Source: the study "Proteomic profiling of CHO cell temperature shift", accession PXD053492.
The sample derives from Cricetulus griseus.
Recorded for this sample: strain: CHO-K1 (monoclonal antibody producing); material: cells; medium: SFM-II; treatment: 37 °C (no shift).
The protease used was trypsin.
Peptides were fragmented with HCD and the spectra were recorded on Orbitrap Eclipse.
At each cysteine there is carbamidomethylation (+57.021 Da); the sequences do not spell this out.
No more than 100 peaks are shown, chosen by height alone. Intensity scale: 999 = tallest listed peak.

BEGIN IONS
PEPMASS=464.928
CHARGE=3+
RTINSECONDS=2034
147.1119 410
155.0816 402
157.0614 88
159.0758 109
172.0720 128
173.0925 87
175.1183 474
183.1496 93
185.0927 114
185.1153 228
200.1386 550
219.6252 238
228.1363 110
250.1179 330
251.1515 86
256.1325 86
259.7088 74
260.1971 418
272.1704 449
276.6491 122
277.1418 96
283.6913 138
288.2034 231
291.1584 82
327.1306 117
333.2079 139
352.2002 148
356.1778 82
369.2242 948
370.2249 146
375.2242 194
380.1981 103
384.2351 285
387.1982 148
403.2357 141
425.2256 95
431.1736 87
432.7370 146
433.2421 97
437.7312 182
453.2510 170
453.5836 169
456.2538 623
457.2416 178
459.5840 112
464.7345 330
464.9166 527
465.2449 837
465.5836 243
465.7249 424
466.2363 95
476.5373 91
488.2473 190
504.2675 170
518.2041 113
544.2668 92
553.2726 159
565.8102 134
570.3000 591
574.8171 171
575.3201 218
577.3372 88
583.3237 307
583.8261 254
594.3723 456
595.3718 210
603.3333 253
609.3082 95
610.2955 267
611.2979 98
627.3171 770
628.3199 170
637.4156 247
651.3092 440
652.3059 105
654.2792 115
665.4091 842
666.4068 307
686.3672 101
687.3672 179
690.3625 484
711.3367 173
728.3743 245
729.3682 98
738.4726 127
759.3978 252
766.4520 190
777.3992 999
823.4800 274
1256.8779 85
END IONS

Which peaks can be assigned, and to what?
155.0816 -> int AT-H2O | 159.0758 -> int TG | 172.0720 -> int GN | 173.0925 -> int AT | 175.1183 -> y1 | 185.0927 -> int SP | 185.1153 -> y3^2 | 200.1386 -> a2 | 219.6252 -> y4-H2O^2 | 228.1363 -> b2 | 272.1704 -> y2 | 276.6491 -> y5-H2O^2 | 277.1418 -> y5-NH3^2 | 333.2079 -> b6^2 | 352.2002 -> y3-NH3 | 356.1778 -> y7-NH3^2 | 369.2242 -> y3 | 370.2249 -> y3 isotope | 375.2242 -> b7-NH3^2 | 384.2351 -> b3 | 403.2357 -> b8-H2O^2 | 456.2538 -> y4 | 504.2675 -> b10-NH3^2 | 553.2726 -> y5-NH3 | 570.3000 -> y5 | 574.8171 -> y11-NH3^2 | 575.3201 -> y11-NH3^2 isotope | 577.3372 -> b5-NH3 | 583.3237 -> y11^2 | 583.8261 -> y11^2 isotope | 594.3723 -> b5 | 595.3718 -> b5 isotope | 609.3082 -> y6-H2O | 610.2955 -> y6-NH3 | 611.2979 -> y6-NH3 isotope | 627.3171 -> y6 | 628.3199 -> y6 isotope | 637.4156 -> a6 | 665.4091 -> b6 | 666.4068 -> b6 isotope | 711.3367 -> y7-NH3 | 728.3743 -> y7 | 766.4520 -> b7 | 823.4800 -> b8

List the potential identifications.
NIRPIATGNSPPR (0.99)